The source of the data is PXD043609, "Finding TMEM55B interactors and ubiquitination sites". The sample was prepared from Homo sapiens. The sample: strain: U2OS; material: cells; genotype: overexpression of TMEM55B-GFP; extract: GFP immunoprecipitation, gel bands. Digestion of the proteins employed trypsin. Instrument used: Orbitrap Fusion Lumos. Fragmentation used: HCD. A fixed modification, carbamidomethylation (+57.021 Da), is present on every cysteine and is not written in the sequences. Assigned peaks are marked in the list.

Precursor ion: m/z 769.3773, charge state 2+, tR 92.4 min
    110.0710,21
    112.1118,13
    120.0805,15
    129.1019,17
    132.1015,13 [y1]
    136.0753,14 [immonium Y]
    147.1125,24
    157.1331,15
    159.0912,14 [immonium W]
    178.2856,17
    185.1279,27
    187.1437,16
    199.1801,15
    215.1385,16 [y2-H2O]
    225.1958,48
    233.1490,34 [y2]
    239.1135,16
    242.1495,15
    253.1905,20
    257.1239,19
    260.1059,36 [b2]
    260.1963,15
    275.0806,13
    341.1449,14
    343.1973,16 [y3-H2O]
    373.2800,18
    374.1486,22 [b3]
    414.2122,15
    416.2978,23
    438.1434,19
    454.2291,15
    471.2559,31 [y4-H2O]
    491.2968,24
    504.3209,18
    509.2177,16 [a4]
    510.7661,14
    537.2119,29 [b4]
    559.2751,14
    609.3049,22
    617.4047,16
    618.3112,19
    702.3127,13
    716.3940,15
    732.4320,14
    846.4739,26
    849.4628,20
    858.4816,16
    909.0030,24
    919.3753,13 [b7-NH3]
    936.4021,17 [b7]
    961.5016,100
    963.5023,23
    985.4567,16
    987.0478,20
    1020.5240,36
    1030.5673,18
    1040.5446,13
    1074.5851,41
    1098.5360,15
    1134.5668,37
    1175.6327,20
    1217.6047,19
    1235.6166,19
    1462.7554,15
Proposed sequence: VCNYVNWIQQTI, probability 0.99
Mods: only the fixed ones; Mass error: +0.4 ppm; Share of listed intensity explained: 20%; Bond coverage: 6 of 11; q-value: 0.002; Source protein: Trypsin (P00761); Termini: one end was not made by the enzyme; Residues the ladder does not order: V1-C2, V5-W7, I8-Q10